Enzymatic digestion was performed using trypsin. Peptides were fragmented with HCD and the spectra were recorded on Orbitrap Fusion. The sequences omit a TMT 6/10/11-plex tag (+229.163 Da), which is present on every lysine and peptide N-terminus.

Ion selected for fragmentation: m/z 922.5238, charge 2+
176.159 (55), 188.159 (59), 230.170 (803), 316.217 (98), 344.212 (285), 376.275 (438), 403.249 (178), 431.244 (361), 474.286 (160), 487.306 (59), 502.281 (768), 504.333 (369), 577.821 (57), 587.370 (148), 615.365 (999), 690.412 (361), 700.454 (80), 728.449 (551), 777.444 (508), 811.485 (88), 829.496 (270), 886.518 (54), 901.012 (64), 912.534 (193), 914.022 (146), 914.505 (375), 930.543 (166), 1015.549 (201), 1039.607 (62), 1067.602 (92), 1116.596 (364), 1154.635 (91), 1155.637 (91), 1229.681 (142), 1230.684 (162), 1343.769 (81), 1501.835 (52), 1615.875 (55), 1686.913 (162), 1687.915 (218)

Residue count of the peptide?
The peptide has 12 residues.

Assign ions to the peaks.
376.28: y1+
504.33: y2+
690.41: y3+
777.44: y4+
914.51: y5+
1015.55: y6+
1116.60: y7+
1229.68: y8+
344.21: b1+
431.24: b2+
502.28: b3+
615.37: b4+
728.45: b5+
829.50: b6+
930.54: b7+
1067.60: b8+
1154.64: b9+
577.82: b9++
487.31: y2-NH3+
811.49: b6-H2O+
912.53: b7-H2O+
316.22: a1+
403.25: a2+
474.29: a3+
587.37: a4+
700.45: a5+
1039.61: a8+
230.17: whole tag
1155.64: b9+ 13C
1230.68: y8+ 13C

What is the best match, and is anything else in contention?
1. NSALITTHSWQK | 0.99